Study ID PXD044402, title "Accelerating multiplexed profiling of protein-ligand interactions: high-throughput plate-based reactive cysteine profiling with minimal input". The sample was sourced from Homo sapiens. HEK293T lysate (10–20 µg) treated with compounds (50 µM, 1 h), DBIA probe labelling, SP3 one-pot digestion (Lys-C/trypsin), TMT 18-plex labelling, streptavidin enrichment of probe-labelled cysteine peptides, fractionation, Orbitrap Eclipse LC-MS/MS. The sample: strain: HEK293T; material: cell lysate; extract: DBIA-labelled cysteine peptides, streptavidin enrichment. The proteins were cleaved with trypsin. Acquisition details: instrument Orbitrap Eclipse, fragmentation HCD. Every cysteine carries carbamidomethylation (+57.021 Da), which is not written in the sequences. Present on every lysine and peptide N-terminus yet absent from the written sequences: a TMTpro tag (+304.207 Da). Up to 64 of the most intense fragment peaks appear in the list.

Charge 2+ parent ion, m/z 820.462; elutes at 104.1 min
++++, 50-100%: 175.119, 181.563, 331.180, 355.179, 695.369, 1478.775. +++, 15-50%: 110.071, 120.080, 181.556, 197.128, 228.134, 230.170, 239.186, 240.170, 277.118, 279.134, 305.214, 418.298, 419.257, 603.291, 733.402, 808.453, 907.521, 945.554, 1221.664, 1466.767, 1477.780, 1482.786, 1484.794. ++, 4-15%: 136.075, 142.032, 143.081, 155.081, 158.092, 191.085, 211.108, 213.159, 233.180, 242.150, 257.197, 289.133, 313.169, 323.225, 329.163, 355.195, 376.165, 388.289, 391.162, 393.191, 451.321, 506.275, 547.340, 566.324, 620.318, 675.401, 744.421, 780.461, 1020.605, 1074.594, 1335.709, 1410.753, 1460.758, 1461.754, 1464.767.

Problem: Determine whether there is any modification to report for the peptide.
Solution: No modifications to list.

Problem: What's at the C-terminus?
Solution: R (arginine).

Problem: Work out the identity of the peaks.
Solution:
y1: 175.119
y3: 393.191
y4: 506.275
y5: 620.318
y6: 733.402
y8: 945.554
y9: 1074.594
y10: 1221.664
b1: 419.257
b2: 566.324
b3: 695.369
b4: 808.453
b5: 907.521
b6: 1020.605
y1-NH3: 158.092
y2-NH3: 289.133
y3-NH3: 376.165
y5-NH3: 603.291
a4: 780.461
Imm-F: 120.080
cleaved tag: 305.214

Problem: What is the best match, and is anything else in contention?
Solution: NFELVINLSMR (99%)

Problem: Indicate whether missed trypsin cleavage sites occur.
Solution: None were missed.